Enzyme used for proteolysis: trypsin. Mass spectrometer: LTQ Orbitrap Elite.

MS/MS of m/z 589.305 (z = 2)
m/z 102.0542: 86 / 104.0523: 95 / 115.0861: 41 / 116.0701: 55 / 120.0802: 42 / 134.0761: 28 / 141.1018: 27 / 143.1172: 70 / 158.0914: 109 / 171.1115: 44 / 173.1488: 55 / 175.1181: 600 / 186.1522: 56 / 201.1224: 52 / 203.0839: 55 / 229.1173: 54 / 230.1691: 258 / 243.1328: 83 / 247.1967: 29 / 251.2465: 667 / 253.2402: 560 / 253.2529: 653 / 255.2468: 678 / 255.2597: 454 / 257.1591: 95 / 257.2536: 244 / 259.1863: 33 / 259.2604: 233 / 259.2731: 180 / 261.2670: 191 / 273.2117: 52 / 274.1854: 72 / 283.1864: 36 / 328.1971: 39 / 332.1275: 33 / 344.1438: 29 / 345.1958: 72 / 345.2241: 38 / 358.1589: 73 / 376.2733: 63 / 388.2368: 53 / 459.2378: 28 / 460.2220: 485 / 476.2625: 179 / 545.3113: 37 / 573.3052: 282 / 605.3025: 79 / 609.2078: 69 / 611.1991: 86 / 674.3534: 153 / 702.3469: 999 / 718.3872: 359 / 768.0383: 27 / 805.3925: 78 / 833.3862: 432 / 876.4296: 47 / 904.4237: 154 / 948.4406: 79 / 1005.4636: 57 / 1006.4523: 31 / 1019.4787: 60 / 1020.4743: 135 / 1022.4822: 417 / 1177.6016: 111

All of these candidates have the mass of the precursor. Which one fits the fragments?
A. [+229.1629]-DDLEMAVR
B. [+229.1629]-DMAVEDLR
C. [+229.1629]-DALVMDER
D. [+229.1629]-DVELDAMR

Candidate A, [+229.1629]-DDLEMAVR. Tally of matched b and y ions: 12 for A, 2 for B, 2 for C and 4 for D.

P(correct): 99%
Peak assignments: [(102.0542, "imm(E)"), (104.0523, "imm(M)"), (158.0914, "y1-NH3"), (175.1181, "y1"), (230.1691, "intact tag"), (257.1591, "y2-NH3"), (274.1854, "y2"), (328.1971, "y3-NH3"), (332.1275, "int(EMA)"), (345.1958, "b1"), (345.2241, "y3"), (358.1589, "int(DLE)"), (459.2378, "y4-NH3"), (460.2220, "b2"), (476.2625, "y4"), (545.3113, "a3"), (573.3052, "b3"), (605.3025, "y5"), (674.3534, "a4"), (702.3469, "b4"), (718.3872, "y6"), (805.3925, "a5"), (833.3862, "b5"), (876.4296, "a6"), (904.4237, "b6"), (1177.6016, "p")]